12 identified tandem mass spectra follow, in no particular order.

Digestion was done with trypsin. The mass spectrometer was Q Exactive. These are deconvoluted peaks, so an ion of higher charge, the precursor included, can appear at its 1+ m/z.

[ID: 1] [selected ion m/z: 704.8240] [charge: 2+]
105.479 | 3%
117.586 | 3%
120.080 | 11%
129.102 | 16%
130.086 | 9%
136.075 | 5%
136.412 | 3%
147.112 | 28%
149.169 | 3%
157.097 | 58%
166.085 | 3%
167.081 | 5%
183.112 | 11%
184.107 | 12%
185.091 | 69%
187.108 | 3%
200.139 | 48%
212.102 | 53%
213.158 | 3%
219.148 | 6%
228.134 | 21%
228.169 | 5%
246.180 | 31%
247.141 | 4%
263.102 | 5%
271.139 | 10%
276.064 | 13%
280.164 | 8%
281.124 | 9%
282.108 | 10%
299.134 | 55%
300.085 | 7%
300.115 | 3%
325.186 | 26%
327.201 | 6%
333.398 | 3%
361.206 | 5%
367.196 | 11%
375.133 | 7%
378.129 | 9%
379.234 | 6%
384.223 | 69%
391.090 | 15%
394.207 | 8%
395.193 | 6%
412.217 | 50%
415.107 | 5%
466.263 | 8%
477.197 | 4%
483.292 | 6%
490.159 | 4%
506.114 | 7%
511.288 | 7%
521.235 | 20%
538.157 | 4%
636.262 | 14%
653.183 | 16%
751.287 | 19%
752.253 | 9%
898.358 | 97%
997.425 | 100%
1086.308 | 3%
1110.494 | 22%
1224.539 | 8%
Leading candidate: SPNLFMVDGGEDK - 0.85; alternatively anything else - 0.15
PTMs: none
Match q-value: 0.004
Source protein: Lysophospholipase (DASC09_042040, A0AAV5QQ63)
Order not shown by the fragments: S1-P2, F5-D12
Matched peaks:
147.11 → y1
997.43 → y9
185.09 → b2
299.13 → b3
412.22 → b4
129.10 → y1-18
130.09 → y1-17
167.08 → b2-18
281.12 → b3-18
282.11 → b3-17
394.21 → b4-18
395.19 → b4-17
157.10 → a2
271.14 → a3
384.22 → a4
184.11 → int PN-28
200.14 → int NL-28
212.10 → int PN
228.13 → int NL
325.19 → int PNL
120.08 → imm. F

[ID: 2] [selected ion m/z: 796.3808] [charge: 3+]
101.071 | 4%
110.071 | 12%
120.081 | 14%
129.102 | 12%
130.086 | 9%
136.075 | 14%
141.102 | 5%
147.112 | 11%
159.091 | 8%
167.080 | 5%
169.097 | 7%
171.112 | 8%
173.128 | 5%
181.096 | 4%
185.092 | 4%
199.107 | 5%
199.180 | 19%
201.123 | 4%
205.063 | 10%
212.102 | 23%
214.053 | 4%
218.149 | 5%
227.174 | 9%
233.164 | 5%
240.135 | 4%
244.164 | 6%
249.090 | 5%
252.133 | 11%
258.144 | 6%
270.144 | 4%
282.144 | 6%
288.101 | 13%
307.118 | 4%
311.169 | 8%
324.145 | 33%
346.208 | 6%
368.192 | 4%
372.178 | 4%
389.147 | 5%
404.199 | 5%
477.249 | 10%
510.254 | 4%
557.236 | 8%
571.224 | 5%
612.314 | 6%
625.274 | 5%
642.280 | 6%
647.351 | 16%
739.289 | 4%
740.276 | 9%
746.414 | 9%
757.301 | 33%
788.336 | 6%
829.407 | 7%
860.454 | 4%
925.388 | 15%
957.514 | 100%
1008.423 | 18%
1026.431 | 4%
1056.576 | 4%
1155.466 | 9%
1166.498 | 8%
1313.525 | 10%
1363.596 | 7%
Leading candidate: WHGNFDPATM[Oxidation]GTVPNVGLMAQK - 0.99
PTMs: oxidation on M10
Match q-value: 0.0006
Order not shown by the fragments: W1-H2, G3-F5, P7-A8, M10-T12, G17-L18, A20-Q21
Matched peaks:
147.11 → y1
346.21 → y3
477.25 → y4
647.35 → y6
746.41 → y7
860.45 → y8
957.51 → y9
1056.58 → y10
324.15 → b2
642.28 → b5
757.30 → b6
925.39 → b8
1026.43 → b9
129.10 → y1-18
130.09 → y1-17
258.14 → y2-17
739.29 → b6-18
740.28 → b6-17
1008.42 → b9-18
1155.47 → b10-18
1166.50 → b11-64
1313.53 → b12-18
141.10 → int PA-28
169.10 → int PA
171.11 → int GL
173.13 → int TV-28
201.12 → int TV
205.06 → int M[Oxidation]G
212.10 → int PN
249.09 → int TM[Oxidation]
252.13 → int PAT-18
270.14 → int PAT
311.17 → int VPN
368.19 → int PNVG
612.31 → int PNVGLM
101.07 → imm. Q
110.07 → imm. H
120.08 → imm. F
159.09 → imm. W

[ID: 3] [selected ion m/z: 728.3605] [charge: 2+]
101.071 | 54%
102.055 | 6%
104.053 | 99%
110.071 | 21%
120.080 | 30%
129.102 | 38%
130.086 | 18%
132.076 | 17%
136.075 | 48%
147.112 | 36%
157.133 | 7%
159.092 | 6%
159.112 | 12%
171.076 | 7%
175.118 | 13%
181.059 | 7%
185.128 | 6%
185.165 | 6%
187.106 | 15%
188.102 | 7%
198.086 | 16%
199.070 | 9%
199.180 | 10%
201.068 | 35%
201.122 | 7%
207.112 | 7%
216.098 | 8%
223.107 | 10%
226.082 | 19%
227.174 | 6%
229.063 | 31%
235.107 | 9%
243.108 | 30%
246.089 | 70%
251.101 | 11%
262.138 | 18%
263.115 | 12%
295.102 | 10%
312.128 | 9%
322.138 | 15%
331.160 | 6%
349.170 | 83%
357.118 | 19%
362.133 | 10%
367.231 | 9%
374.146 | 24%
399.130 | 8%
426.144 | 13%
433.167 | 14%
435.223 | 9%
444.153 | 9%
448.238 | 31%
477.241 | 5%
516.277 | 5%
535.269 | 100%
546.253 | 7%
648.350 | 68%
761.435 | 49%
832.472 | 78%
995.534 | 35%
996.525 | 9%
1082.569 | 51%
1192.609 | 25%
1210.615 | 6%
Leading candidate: M[Oxidation]NQAYALLSVSDK - 0.99
PTMs: oxidation on M1
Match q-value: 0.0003
Order not shown by the fragments: M1-A4
Matched peaks:
147.11 → y1
262.14 → y2
349.17 → y3
448.24 → y4
535.27 → y5
648.35 → y6
761.44 → y7
832.47 → y8
995.53 → y9
129.10 → y1-18
130.09 → y1-17
331.16 → y3-18
198.09 → b2-64
444.15 → b4-17
157.13 → int AL-28
159.11 → int SV-28
185.13 → int AL
187.11 → int SV
199.18 → int LL-28
201.12 → int LS
207.11 → int AY-28
227.17 → int LL
235.11 → int AY
243.11 → int NQ
101.07 → imm. Q
104.05 → imm. M
136.08 → imm. Y

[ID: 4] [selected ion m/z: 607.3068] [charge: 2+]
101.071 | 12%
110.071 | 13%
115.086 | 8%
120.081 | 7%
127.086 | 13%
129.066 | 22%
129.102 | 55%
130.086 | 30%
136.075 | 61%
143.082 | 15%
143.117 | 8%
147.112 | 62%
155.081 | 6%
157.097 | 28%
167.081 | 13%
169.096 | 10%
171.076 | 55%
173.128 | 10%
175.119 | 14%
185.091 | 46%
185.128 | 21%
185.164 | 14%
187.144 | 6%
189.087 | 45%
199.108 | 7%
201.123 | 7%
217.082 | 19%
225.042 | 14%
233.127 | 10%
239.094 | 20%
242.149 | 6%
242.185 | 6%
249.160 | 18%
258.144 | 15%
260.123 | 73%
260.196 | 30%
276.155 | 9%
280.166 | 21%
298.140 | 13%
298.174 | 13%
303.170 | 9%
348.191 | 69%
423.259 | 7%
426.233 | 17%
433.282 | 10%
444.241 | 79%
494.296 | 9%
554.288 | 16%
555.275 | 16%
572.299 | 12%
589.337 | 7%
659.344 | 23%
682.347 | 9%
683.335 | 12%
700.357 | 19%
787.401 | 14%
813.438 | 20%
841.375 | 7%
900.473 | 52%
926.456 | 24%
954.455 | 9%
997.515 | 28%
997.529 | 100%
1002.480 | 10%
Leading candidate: TDPSLQQPAEK - 0.99
PTMs: none
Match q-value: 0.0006
Order not shown by the fragments: T1-D2, P8-A9
Matched peaks:
147.11 → y1
276.16 → y2
444.24 → y4
572.30 → y5
700.36 → y6
813.44 → y7
900.47 → y8
997.53 → y9
217.08 → b2
129.10 → y1-18
130.09 → y1-17
258.14 → y2-18
426.23 → y4-18
554.29 → y5-18
555.28 → y5-17
682.35 → y6-18
683.34 → y6-17
189.09 → a2
280.17 → int PSL-18
298.14 → int PAE
298.17 → int PSL
101.07 → imm. Q

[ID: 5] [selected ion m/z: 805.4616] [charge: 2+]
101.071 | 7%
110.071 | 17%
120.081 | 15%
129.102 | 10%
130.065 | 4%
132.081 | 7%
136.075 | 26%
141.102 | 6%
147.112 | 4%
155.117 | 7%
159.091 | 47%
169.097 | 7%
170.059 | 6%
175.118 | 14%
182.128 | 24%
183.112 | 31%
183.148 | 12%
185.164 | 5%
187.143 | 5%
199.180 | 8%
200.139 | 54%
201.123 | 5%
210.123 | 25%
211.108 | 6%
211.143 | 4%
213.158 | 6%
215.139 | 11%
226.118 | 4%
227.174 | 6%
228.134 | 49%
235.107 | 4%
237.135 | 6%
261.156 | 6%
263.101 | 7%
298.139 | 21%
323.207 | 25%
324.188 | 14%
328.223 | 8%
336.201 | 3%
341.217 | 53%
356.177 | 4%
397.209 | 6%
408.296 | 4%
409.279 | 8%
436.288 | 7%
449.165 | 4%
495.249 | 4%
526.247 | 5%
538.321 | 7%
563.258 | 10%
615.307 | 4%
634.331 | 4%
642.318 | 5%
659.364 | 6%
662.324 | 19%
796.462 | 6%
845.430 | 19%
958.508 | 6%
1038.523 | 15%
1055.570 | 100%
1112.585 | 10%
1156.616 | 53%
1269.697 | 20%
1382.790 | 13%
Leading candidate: QVLITPIGEEILER - 0.99
PTMs: none
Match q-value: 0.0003
Order not shown by the fragments: Q1-V2, G8-E9, E10-E13
Matched peaks:
175.12 → y1
659.36 → y5
845.43 → y7
958.51 → y8
1055.57 → y9
1156.62 → y10
1269.70 → y11
1382.79 → y12
228.13 → b2
341.22 → b3
210.12 → b2-18
211.11 → b2-17
323.21 → b3-18
324.19 → b3-17
436.29 → b4-18
538.32 → b5-17
101.07 → a1
200.14 → a2
796.46 → precursor-18(2+)
183.15 → int PI-28
185.16 → int VL-28
187.14 → int IT-28
199.18 → int LI-28
211.14 → int PI
213.16 → int VL
215.14 → int IT
227.17 → int LI
328.22 → int LIT
397.21 → int PIGE
526.25 → int PIGEE

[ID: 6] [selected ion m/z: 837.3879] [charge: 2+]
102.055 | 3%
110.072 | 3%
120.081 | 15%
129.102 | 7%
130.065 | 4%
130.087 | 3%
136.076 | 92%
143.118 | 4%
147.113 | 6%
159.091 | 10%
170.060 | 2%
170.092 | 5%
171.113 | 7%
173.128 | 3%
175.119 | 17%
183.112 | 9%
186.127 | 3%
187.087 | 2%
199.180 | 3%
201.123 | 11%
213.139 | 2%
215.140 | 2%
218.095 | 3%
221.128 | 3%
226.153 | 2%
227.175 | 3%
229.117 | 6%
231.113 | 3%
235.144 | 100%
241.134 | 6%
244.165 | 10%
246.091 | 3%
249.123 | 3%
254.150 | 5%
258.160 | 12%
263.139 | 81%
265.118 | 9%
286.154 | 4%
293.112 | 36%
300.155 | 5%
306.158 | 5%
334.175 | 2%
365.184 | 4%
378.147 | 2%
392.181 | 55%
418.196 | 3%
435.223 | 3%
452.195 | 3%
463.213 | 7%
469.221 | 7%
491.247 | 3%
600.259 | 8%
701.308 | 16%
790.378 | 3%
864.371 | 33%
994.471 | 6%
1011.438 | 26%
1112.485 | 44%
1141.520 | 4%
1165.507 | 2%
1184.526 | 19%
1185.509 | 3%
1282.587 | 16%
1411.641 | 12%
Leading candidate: VYEVATFYTMYMR - 0.99
PTMs: none
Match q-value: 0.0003
Source protein: Uncharacterized protein (DASC09_042660, A0AAV5QQE0)
Order not shown by the fragments: V1-Y2
Matched peaks:
175.12 → y1
306.16 → y2
469.22 → y3
600.26 → y4
701.31 → y5
864.37 → y6
1011.44 → y7
1112.49 → y8
1282.59 → y10
1411.64 → y11
263.14 → b2
392.18 → b3
491.25 → b4
452.20 → y3-17
1165.51 → y9-18
235.14 → a2
143.12 → int VA-28
171.11 → int VA
201.12 → int EV-28
221.13 → int TF-28
229.12 → int EV
231.11 → int TF-18
249.12 → int TF
265.12 → int YT
293.11 → int YE
300.16 → int EVA
102.06 → imm. E
120.08 → imm. F
136.08 → imm. Y

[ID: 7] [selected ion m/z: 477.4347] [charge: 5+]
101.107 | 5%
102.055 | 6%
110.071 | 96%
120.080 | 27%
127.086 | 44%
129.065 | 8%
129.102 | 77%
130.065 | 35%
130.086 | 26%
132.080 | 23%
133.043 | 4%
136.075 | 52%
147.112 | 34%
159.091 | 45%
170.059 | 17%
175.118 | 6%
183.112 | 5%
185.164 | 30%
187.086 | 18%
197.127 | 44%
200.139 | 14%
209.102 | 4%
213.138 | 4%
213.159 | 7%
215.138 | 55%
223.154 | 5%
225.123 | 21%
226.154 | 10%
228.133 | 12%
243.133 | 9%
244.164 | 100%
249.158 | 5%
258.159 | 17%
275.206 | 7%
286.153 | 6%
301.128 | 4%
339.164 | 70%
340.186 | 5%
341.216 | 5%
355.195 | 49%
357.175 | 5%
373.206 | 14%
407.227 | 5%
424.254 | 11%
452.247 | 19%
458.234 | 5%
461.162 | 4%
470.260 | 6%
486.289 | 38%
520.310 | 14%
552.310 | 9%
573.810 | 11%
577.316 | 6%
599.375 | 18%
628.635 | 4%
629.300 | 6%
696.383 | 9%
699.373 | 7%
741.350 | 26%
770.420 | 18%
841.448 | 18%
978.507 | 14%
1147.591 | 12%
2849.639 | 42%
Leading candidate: VWTNC[Carbamidomethyl]YHIYPAHAAFGGYKK - 0.90
PTMs: carbamidomethylation on C5
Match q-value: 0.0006
Order not shown by the fragments: V1-W2, T3-Y9, P10-A11, G16-Y18
Matched peaks:
147.11 → y1
275.21 → y2
552.31 → y5
699.37 → y6
770.42 → y7
841.45 → y8
978.51 → y9
573.81 → y11(2+)
286.15 → b2
129.10 → y1-18
130.09 → y1-17
258.16 → a2
101.11 → imm. K
110.07 → imm. H
120.08 → imm. F
133.04 → imm. C(cam)
136.08 → imm. Y
159.09 → imm. W

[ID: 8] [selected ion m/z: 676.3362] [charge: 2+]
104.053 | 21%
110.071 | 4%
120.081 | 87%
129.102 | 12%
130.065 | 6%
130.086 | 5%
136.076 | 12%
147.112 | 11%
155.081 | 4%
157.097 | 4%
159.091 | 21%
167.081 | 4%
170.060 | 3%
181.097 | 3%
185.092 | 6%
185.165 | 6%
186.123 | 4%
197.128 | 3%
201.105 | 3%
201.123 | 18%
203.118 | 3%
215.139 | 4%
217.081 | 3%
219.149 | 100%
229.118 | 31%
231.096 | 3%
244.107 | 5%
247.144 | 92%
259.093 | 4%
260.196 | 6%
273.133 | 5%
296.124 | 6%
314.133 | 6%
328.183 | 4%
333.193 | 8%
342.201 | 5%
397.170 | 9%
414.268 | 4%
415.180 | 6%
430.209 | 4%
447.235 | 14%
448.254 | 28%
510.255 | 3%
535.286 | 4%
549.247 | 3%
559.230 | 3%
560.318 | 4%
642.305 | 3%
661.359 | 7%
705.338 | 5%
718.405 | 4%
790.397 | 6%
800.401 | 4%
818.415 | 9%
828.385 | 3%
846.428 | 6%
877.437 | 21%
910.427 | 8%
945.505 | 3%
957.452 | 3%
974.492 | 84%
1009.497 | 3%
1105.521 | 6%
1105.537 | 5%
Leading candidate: VFMPSETINWK - 0.99
PTMs: none
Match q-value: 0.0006
Order not shown by the fragments: V1-F2
Matched peaks:
147.11 → y1
333.19 → y2
447.24 → y3
560.32 → y4
661.36 → y5
790.40 → y6
877.44 → y7
974.49 → y8
1105.54 → y9
247.14 → b2
129.10 → y1-18
130.09 → y1-17
430.21 → y3-17
957.45 → y8-17
219.15 → a2
157.10 → int PS-28
167.08 → int PS-18
185.09 → int PS
197.13 → int TI-18
215.14 → int TI
217.08 → int SE
231.10 → int ET
296.12 → int PSE-18
314.13 → int PSE
415.18 → int PSET
642.31 → int PSETIN
104.05 → imm. M
120.08 → imm. F
159.09 → imm. W

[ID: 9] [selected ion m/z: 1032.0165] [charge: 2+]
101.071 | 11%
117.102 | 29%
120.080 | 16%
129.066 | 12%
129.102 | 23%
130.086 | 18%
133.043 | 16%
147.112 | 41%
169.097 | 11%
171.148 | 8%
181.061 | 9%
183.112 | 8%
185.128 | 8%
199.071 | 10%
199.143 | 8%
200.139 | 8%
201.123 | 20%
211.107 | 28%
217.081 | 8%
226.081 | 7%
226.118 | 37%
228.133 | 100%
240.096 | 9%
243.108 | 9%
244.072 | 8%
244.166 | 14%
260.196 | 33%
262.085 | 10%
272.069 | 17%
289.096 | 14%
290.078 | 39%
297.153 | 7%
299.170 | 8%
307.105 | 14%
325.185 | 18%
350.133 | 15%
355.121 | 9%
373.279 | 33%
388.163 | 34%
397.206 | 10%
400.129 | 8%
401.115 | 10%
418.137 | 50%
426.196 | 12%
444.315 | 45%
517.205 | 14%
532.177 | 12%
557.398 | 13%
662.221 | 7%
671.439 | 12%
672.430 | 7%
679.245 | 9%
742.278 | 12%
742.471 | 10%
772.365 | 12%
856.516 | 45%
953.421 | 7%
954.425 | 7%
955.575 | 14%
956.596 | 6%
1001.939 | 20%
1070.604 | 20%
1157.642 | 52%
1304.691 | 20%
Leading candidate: VQC[Carbamidomethyl]EQNFSDVNANLALLK - 0.99
PTMs: carbamidomethylation on C3
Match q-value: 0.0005
Source protein: PCI domain-containing protein (DASC09_000900, A0AAV5QEC5)
Order not shown by the fragments: V1-Q2, Q5-F7
Matched peaks:
147.11 → y1
260.20 → y2
373.28 → y3
444.32 → y4
557.40 → y5
671.44 → y6
742.47 → y7
856.52 → y8
955.58 → y9
1070.60 → y10
1157.64 → y11
228.13 → b2
388.16 → b3
517.21 → b4
129.10 → y1-18
130.09 → y1-17
211.11 → b2-17
742.28 → b6-17
200.14 → a2
185.13 → int LA
243.11 → int QN
262.09 → int C[Carbamidomethyl]E-28
272.07 → int C[Carbamidomethyl]E-18
289.10 → int QC[Carbamidomethyl]
290.08 → int C[Carbamidomethyl]E
299.17 → int ANL
350.13 → int FSD
418.14 → int QC[Carbamidomethyl]E
532.18 → int C[Carbamidomethyl]EQN
101.07 → imm. Q
120.08 → imm. F
133.04 → imm. C(cam)

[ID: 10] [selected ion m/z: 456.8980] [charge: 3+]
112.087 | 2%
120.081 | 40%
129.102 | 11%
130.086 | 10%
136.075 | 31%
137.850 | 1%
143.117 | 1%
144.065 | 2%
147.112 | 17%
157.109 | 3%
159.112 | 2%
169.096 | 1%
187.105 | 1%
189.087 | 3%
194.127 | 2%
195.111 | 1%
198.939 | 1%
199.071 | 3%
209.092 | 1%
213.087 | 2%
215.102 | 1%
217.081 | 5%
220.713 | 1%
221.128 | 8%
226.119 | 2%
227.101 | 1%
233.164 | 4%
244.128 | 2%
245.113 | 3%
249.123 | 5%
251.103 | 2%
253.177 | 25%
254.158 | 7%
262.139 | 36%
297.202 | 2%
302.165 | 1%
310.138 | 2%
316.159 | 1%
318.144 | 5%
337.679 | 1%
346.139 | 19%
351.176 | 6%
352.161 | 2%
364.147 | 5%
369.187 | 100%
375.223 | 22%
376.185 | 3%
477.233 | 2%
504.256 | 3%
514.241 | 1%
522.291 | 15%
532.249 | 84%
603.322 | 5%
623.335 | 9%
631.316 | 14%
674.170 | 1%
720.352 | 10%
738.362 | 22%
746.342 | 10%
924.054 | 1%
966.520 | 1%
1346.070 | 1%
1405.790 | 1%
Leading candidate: RPDYVDTFLDK - 0.99
PTMs: none
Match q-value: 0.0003
Order not shown by the fragments: R1-P2
Matched peaks:
147.11 → y1
262.14 → y2
375.22 → y3
522.29 → y4
623.34 → y5
738.36 → y6
254.16 → b2
369.19 → b3
532.25 → b4
631.32 → b5
316.16 → b5(2+)
746.34 → b6
129.10 → y1-18
130.09 → y1-17
244.13 → y2-18
245.11 → y2-17
720.35 → y6-18
351.18 → b3-18
352.16 → b3-17
514.24 → b4-18
504.26 → a4
603.32 → a5
187.11 → int VD-28
189.09 → int DT-28
199.07 → int DT-18
213.09 → int PD
215.10 → int VD
217.08 → int DT
221.13 → int TF-28
249.12 → int TF
346.14 → int DTF-18
364.15 → int DTF
376.19 → int FLD
477.23 → int DTFL
112.09 → imm. R-17
120.08 → imm. F
136.08 → imm. Y

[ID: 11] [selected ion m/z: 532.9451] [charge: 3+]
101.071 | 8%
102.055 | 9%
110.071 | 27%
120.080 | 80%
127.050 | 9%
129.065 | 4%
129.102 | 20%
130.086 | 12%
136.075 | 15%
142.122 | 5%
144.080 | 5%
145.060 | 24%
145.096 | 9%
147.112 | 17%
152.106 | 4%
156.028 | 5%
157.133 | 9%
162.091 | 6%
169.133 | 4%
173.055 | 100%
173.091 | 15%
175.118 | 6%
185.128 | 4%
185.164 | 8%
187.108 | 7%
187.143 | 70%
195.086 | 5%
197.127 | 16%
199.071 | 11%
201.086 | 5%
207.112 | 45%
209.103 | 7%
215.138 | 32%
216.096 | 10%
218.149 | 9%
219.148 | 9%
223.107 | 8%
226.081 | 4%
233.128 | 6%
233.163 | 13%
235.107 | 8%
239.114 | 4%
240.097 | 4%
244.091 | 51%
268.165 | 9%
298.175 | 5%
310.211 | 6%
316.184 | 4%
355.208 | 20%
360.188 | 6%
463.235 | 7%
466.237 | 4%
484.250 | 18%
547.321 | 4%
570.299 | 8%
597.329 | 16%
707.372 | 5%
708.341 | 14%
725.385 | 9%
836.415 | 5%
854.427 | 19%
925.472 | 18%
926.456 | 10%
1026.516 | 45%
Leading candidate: DGALTLTAEQIEHAK - 0.99
PTMs: none
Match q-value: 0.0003
Order not shown by the fragments: D1-G2, L4-T5
Matched peaks:
147.11 → y1
218.15 → y2
355.21 → y3
484.25 → y4
597.33 → y5
725.39 → y6
854.43 → y7
925.47 → y8
463.24 → y8(2+)
1026.52 → y9
570.30 → y10(2+)
173.06 → b2
244.09 → b3
129.10 → y1-18
130.09 → y1-17
466.24 → y4-18
707.37 → y6-18
836.42 → y7-18
226.08 → b3-18
145.06 → a2
216.10 → a3
129.07 → int GA
145.10 → int TA-28
157.13 → int AL-28
173.09 → int TA
185.13 → int AL
187.14 → int LT-28
197.13 → int LT-18
201.09 → int AE
209.10 → int HA
215.14 → int LT
298.18 → int TLT-18
316.18 → int TLT
101.07 → imm. Q
102.06 → imm. E
110.07 → imm. H

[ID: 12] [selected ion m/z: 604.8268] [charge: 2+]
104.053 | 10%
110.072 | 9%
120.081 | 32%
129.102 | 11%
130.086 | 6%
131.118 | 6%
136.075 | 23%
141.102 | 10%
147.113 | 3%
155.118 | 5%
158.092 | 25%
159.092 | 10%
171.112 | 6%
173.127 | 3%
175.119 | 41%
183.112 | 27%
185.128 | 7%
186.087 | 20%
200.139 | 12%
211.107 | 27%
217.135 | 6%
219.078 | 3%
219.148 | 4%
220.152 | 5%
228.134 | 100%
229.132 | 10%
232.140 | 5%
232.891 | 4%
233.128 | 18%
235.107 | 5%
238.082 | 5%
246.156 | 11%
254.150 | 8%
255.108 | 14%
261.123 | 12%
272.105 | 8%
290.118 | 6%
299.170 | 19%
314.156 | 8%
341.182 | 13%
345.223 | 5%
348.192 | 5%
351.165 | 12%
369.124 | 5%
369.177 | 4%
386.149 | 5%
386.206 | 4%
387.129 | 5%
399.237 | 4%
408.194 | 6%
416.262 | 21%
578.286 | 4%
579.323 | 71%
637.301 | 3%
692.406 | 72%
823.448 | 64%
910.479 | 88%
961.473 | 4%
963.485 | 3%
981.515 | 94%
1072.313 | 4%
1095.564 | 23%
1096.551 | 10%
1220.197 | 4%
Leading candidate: INASMLYAVAR - 0.99
PTMs: none
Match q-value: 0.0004
Order not shown by the fragments: none
Matched peaks:
175.12 → y1
246.16 → y2
345.22 → y3
416.26 → y4
579.32 → y5
692.41 → y6
823.45 → y7
910.48 → y8
981.52 → y9
1095.56 → y10
228.13 → b2
299.17 → b3
386.21 → b4
158.09 → y1-17
229.13 → y2-17
399.24 → y4-17
211.11 → b2-17
369.18 → b4-17
200.14 → a2
171.11 → int AV
186.09 → int NA
219.08 → int SM
235.11 → int YA
272.11 → int ASM-18
290.12 → int ASM
348.19 → int LYA
408.19 → int MLY
104.05 → imm. M
136.08 → imm. Y